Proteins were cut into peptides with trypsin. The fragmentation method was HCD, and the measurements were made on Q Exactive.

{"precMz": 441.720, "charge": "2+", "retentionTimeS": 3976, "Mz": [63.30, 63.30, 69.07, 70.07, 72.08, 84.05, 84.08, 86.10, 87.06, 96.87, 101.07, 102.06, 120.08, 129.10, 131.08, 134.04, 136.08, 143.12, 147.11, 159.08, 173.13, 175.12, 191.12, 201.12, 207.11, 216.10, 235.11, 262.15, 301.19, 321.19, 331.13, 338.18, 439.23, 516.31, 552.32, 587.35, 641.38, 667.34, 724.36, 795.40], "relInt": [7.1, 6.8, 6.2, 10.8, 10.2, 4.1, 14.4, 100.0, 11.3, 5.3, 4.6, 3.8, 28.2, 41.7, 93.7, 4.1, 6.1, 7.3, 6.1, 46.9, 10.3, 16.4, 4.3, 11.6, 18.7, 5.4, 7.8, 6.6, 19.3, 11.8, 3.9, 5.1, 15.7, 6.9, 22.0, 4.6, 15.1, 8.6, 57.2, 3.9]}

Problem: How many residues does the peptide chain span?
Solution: 8 amino acid residues.

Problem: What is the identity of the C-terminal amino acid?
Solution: Arginine (R)

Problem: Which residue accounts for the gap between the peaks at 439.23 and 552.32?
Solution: Taking the difference yields 113.09, in agreement with leucine or isoleucine (L/I), residue mass 113.08.

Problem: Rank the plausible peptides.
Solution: SAGDLTYR
Probability correct: 0.99

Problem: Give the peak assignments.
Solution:
m/z 86.10: imm(L/I)
m/z 131.08: a2
m/z 724.36: y6
m/z 159.08: b2
m/z 552.32: y4
m/z 175.12: y1
m/z 439.23: y3
m/z 667.34: y5
m/z 136.08: imm(Y)
m/z 216.10: b3
m/z 338.18: y2
m/z 795.40: y7
m/z 331.13: b4

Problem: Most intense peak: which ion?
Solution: m/z: 86.10 | Ion: imm(L/I) | Description: the immonium ion of leucine or isoleucine

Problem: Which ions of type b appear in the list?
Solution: b2, b3 and b4.

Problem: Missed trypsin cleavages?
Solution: None present.